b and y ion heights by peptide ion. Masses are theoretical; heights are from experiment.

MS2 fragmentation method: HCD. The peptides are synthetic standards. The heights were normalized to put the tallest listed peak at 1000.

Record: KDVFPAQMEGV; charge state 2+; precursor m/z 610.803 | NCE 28
118.086  360 y1+
175.108  620 y2+
244.129  190 b2+
304.150  100 y3+
329.682  30 b6++
343.198  180 b3+
393.711  120 b7++
435.191  190 y4+
459.231  80 b8++
490.266  1000 b4+
523.752  50 b9++
563.249  50 y5+
587.319  80 b5+
634.286  60 y6+
658.356  150 b6+
731.339  810 y7+
786.414  620 b7+
878.408  130 y8+
917.455  400 b8+
1046.498  470 b9+
1103.519  210 b10+

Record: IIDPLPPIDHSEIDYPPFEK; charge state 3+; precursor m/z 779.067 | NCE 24
227.175  290 b2+
342.202  280 b3+
423.224  40 y3+
439.255  40 b4+
520.277  10 y4+
552.339  40 b5+
617.329  90 y5+
780.393  100 y6+
843.904  40 y14++
892.430  1000 y15++
895.420  20 y7+
948.973  60 y16++
997.499  510 y17++
1008.504  10 y8+
1055.012  600 y18++
1111.554  30 y19++
1361.637  20 y11+

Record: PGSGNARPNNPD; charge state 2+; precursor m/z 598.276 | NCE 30
155.081  210 b2+
231.098  1000 y2+
242.114  110 b3+
299.135  40 b4+
345.140  70 y3+
413.178  40 b5+
426.210  90 b9++
483.231  480 b10++
484.215  40 b6+
531.757  120 b11++
556.236  130 y5+
640.316  180 b7+
712.337  90 y6+
737.369  10 b8+
783.374  100 y7+
851.412  110 b9+
897.417  60 y8+
954.439  110 y9+
965.455  460 b10+
1041.471  230 y10+
1098.492  360 y11+

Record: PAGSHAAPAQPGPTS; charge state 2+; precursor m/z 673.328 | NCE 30
169.097  10 b2+
207.098  20 y2+
304.150  280 y3+
361.172  70 y4+
444.720  50 b10++
450.210  40 b5+
458.225  1000 y5+
493.246  30 b11++
521.247  110 b6+
521.757  30 b12++
586.283  20 y6+
592.284  370 b7+
689.337  10 b8+
754.373  60 y8+
760.374  80 b9+
888.432  700 b10+
1042.506  110 b12+